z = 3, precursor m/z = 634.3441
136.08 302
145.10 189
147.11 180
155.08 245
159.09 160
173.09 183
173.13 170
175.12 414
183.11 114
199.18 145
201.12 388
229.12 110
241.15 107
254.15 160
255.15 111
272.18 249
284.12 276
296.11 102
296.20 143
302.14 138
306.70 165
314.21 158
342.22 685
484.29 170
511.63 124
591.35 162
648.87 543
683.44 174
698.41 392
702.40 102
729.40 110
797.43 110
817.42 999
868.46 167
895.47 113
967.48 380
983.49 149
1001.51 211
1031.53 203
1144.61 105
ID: unknown

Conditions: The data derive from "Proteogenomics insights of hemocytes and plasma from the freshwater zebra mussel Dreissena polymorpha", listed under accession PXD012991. Derived from Dreissena polymorpha. Cleavage enzyme: trypsin. Data acquired on Q Exactive.